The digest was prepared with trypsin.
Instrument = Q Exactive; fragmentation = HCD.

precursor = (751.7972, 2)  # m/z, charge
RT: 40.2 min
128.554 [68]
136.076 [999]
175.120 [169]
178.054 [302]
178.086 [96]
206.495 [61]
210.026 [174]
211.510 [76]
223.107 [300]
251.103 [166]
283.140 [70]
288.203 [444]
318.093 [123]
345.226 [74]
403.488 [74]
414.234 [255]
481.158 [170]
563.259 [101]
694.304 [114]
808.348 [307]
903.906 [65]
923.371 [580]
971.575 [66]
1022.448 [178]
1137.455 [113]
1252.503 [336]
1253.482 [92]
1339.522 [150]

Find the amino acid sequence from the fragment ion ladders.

Neutral mass 1501.580 Da (precursor m/z 751.7972, 2+).

The y ladder begins at 19.018 (water plus a proton) and is read from the C-terminus:
y1 175.120: +156.102 = R
y2 288.203: +113.083 = L/I
y4 563.259: +275.056 = possibly C(+57.02) + D
y5 694.304: +131.045 = M
y6 808.348: +114.044 = N
y7 923.371: +115.023 = D
y8 1022.448: +99.077 = V
y9 1137.455: +115.007 = D
y11 1339.522: +202.067 = possibly A + M, or D + S
From the last y ion up to MH+: 163.07 = Y

With a proton (1.007) as the starting point, the b ladder from the N-terminus reads:
b2 251.103: +250.096 = possibly S + Y
b4 481.158: +230.055 = maybe D + D

From b 251.103, y 1339.522 and the neutral mass: 87.03 = S
From b 251.103, y 1137.455 and the neutral mass: 115.04 = D

Combined: YSDDVDNM<275.056>LR. These steps give only the mass of each gap. I and L are not distinguished.

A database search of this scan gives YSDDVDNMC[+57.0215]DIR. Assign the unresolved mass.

275.056 = C[+57.0215]D (calculated 275.058)
Total: 1501.581 Da calculated, 1501.580 Da from the precursor.

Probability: 99%
Annotated peaks: 136.076 imm. Y; 175.120 y1; 223.107 a2; 251.103 b2; 288.203 y2; 318.093 int SDD; 481.158 b4; 563.259 y4; 694.304 y5; 808.348 y6; 923.371 y7; 1022.448 y8; 1137.455 y9; 1252.503 y10; 1339.522 y11